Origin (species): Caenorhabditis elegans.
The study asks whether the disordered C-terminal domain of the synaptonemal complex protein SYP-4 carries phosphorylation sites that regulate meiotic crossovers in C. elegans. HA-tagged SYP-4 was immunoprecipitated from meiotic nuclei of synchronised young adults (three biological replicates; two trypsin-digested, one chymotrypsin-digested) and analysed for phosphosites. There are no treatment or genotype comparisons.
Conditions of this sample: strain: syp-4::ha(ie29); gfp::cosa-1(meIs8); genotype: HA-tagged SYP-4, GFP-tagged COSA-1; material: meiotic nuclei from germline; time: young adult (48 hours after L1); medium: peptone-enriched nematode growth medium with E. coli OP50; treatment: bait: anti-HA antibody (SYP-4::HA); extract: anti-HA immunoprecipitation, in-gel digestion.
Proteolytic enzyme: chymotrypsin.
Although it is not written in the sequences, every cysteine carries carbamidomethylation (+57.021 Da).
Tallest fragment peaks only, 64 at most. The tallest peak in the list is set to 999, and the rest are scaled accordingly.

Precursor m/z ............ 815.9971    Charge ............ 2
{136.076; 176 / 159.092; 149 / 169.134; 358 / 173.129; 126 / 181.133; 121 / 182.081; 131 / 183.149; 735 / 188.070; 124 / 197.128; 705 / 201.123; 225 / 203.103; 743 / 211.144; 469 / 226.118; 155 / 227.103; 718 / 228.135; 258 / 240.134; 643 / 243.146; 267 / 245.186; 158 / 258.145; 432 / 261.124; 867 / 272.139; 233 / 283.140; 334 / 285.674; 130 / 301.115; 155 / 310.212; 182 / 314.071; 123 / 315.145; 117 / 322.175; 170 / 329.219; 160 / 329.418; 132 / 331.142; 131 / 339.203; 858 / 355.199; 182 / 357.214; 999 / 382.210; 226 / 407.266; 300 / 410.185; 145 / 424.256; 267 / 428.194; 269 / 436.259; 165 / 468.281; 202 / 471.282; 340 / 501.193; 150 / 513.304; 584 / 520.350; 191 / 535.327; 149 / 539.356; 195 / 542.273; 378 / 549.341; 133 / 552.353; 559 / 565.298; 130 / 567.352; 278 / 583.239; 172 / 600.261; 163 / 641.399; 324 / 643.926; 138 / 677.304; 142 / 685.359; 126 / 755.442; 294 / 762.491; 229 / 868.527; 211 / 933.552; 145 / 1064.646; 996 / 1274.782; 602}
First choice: KEVPLPVINKPGQVL
Probability: 0.95
Molecular formula: C76H131N19O20
Precursor mass error: -1.3 ppm
Intensity explained: 45%
Bond coverage: 7 of 14
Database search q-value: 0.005
Source protein: Reticulon-4-interacting protein 1, mitochondrial (rad-8, Q4W4Z2)
Protein positions: 32-46
Taxon: Caenorhabditis elegans
Marked peaks: 240.134 (b2-H2O+), 258.145 (b2+), 283.140 (int. PGQ), 310.212 (int. VPL), 329.219 (a3+), 339.203 (b3-H2O+), 357.214 (b3+), 382.210 (int. PGQV), 407.266 (int. VPLP), 424.256 (int. PVIN), 436.259 (b4-H2O+), 513.304 (y5+), 520.350 (int. PLPVI), 539.356 (a5+), 549.341 (b5-H2O+), 552.353 (int. PVINK), 567.352 (b5+), 641.399 (y6+), 755.442 (y7+), 868.527 (y8+), 1064.646 (y10+), 1274.782 (y12+)